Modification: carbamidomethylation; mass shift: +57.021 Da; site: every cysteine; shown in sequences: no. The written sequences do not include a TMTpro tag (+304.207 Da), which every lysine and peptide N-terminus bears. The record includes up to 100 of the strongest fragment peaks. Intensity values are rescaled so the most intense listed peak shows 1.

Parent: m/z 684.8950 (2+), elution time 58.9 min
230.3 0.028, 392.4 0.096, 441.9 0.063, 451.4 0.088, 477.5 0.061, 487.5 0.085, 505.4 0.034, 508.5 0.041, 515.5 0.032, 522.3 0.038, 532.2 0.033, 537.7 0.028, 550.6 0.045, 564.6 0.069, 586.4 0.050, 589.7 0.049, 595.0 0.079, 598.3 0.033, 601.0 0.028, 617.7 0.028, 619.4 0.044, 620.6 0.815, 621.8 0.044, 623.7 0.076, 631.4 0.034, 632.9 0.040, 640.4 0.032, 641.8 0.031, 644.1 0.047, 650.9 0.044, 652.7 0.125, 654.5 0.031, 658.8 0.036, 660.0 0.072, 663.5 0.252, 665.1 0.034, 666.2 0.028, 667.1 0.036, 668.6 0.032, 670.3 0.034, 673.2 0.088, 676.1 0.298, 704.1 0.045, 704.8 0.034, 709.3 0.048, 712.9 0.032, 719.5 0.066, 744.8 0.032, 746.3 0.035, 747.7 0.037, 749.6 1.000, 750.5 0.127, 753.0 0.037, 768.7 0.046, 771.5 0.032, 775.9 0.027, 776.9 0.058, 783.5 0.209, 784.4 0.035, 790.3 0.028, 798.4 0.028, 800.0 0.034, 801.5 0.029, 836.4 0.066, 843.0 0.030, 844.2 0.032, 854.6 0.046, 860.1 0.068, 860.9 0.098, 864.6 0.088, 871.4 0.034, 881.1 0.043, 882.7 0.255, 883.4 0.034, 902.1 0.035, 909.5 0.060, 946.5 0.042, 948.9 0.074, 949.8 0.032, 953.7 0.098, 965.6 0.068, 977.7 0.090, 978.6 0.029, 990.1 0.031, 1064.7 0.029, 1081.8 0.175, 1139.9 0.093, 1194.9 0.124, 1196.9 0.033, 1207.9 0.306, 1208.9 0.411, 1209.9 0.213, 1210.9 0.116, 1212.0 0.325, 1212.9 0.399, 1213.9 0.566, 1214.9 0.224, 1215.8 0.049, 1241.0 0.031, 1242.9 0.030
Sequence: SLDYVAQLR
Chance of being right: 0.99
Molecular formula: C55[13C]7H102N14[15N]2O18; Calculated monoisotopic mass: 1367.7734 Da; Mass error: +1.5 ppm; Matched intensity: 38%; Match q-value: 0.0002; Order not shown by the fragments: none
Assigned peaks: b(1) at 392.4 | a(2) at 477.5 | y(4) or b(2)-H2O at 487.5 | y(5) at 586.4 | b(3) at 620.6 | prec-H2O^2 at 676.1 | y(6) at 749.6 | y(6) isotope at 750.5 | b(4) at 783.5 | b(4) isotope at 784.4 | a(5) at 854.6 | y(7) at 864.6 | b(5) at 882.7 | b(6) at 953.7 | y(8) at 977.7 | y(8) isotope at 978.6 | b(7)-NH3 at 1064.7 | b(7) at 1081.8 | b(8) at 1194.9

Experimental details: The analysed material came from Homo sapiens. Sample details: strain: Ramos; material: cells. The peptides result from digestion with trypsin. Fragmented using CID. MS2 resolution: low (0.5 m/z tolerance).